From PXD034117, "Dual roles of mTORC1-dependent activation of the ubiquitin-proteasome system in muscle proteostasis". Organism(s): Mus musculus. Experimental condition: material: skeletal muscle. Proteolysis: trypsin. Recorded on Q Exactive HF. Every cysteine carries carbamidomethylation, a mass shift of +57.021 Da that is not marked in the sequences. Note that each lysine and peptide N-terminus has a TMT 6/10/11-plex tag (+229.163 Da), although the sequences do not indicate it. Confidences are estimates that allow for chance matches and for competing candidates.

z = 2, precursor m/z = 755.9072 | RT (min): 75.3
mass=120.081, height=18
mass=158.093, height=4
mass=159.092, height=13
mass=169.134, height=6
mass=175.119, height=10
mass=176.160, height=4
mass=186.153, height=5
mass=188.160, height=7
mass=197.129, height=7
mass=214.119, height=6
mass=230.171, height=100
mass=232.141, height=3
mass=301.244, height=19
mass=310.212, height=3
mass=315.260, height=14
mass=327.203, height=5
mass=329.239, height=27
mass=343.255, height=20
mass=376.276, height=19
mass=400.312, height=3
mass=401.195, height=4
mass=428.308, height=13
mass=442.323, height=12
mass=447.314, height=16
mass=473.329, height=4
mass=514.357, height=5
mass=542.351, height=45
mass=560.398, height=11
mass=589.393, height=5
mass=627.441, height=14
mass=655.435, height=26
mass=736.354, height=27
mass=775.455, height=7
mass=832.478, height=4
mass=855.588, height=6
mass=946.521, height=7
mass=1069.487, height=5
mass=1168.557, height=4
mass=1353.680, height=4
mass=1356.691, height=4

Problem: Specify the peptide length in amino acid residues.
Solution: 11 residues.

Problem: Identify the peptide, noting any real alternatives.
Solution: IVFADGNFWGR (99%)

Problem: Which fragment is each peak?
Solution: 120.081 = imm F; 158.093 = y1-NH3; 159.092 = imm W; 175.119 = y1; 230.171 = cleaved tag; 232.141 = y2; 315.260 = a1; 343.255 = b1; 401.195 = y3-NH3; 442.323 = b2; 589.393 = b3; 736.354 = y6; 775.455 = b5; 832.478 = b6; 946.521 = b7; 1069.487 = y9; 1168.557 = y10